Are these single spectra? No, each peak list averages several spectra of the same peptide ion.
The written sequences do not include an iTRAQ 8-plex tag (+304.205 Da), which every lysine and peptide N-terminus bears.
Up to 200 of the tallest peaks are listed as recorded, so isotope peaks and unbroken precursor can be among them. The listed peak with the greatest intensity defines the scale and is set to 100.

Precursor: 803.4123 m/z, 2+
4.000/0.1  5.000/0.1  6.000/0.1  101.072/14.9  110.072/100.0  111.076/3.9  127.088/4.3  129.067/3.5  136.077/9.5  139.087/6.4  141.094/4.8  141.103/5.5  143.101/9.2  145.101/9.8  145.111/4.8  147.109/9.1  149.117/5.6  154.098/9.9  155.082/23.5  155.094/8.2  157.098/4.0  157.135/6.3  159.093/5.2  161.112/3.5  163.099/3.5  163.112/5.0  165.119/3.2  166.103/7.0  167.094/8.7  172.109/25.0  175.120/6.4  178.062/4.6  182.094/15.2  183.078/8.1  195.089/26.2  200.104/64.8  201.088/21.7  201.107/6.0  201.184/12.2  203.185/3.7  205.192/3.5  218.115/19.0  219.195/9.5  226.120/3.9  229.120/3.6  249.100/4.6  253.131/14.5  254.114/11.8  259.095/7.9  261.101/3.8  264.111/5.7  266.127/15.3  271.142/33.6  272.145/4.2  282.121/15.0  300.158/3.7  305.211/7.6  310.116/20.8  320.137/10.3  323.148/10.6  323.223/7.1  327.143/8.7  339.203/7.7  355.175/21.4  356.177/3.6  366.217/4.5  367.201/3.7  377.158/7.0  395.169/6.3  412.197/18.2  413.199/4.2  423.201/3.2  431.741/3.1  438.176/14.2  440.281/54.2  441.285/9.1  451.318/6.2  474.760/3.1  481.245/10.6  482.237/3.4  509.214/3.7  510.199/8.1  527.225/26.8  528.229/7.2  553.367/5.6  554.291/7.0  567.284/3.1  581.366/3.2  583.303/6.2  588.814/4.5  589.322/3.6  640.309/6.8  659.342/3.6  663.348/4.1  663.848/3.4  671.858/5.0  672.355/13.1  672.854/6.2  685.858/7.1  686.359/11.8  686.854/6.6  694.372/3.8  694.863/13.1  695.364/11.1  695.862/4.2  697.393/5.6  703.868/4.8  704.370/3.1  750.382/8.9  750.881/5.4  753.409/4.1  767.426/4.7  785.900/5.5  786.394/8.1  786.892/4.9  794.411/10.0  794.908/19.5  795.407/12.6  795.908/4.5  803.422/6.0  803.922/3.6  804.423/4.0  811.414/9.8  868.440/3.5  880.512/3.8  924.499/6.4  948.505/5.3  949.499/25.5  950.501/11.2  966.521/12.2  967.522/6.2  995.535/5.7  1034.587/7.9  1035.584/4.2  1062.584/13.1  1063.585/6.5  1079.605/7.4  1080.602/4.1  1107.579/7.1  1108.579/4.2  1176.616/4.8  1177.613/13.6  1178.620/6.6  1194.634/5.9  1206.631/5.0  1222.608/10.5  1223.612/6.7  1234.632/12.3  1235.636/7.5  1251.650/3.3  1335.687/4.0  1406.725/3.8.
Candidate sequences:
1. QAAIDYIN(deam)GHQA (prob. 0.90)
Mods: deamidation on N8; Molecular formula: C63[13C]7H108N19[15N]O23; Explained intensity: 47%; Backbone bonds with an ion: 5 of 11; Organism: Escherichia coli; Order not fixed by the main ion series: Q1-Y6, Q11-A12
Peak annotations:
101.072: imm. Q
110.072: imm. H
111.076: imm. H isotope
136.077: imm. Y
200.104: y(2)-H2O
201.088: y(2)-NH3
201.107: y(2)-H2O isotope
218.115: y(2)
300.158: int AID
305.211: tag ion
310.116: int N(deam)GH
323.148: int GHQ
355.175: y(3)
356.177: y(3) isotope
395.169: y(4)-NH3
412.197: y(4)
413.199: y(4) isotope
423.201: int IN(deam)GH
438.176: int N(deam)GHQ
510.199: y(5)-NH3
527.225: y(5)
528.229: y(5) isotope
640.309: y(6)
685.858: b(10)-H2O(2+)
686.359: b(10)-H2O(2+) isotope
686.854: b(10)-H2O(2+) 2nd isotope
694.863: b(10)(2+)
695.364: b(10)(2+) isotope
695.862: b(10)(2+) 2nd isotope
750.382: b(11)-NH3(2+)
750.881: b(11)-NH3(2+) isotope
794.411: prec-H2O(2+)
794.908: prec-NH3(2+)
795.407: prec-NH3(2+) isotope
795.908: prec-NH3(2+) 2nd isotope
803.422: prec(2+)
803.922: prec(2+) isotope
804.423: prec(2+) 2nd isotope
949.499: b(6)-NH3
950.501: b(6)-NH3 isotope
966.521: b(6)
967.522: b(6) isotope
1062.584: b(7)-NH3
1063.585: b(7)-NH3 isotope
1079.605: b(7)
1080.602: b(7) isotope
1177.613: b(8)-NH3
1178.620: b(8)-NH3 isotope
1194.634: b(8)
1234.632: b(9)-NH3
1235.636: b(9)-NH3 isotope
1251.650: b(9)

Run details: Sample from Escherichia coli. Fragmentation was done with HCD.